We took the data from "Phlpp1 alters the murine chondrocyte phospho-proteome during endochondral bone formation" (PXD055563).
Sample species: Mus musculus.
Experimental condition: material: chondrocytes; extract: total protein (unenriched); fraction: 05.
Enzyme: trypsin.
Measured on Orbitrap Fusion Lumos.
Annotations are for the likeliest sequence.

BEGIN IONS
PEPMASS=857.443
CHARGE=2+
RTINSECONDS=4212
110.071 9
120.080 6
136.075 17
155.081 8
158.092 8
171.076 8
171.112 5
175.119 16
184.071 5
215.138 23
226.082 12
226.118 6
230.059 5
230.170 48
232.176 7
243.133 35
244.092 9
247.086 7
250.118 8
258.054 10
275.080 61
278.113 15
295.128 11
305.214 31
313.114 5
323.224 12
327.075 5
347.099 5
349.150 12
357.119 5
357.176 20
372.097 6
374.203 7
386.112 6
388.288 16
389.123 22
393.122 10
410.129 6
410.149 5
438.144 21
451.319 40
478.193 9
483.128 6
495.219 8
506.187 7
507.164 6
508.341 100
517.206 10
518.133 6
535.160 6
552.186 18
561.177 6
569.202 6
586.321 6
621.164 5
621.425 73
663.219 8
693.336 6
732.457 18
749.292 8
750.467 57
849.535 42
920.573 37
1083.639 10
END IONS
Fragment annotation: [(136.075, "Imm-Y"), (171.112, "internal AV"), (215.138, "a2"), (226.082, "internal EN-18"), (243.133, "b2"), (244.092, "internal EN"), (247.086, "internal NC[+57.0215]-28"), (250.118, "internal NY-28"), (275.080, "internal NC[+57.0215]"), (278.113, "internal NY"), (305.214, "tag ion"), (349.150, "internal NYA"), (357.176, "b3"), (389.123, "internal NC[+57.0215]N"), (438.144, "internal C[+57.0215]NY"), (451.319, "y1"), (508.341, "y2"), (517.206, "b4"), (552.186, "internal NC[+57.0215]NY"), (621.425, "y3"), (732.457, "y4-18"), (750.467, "y4"), (849.535, "y5"), (920.573, "y6"), (1083.639, "y7")]
Peptide matches: {"LENC[+57.0215]NYAVELGK[+304.2071]": "80%", "IENC[+57.0215]NYAVELGK[+304.2071]": "15%"}
Measured neutral mass: 1712.871 Da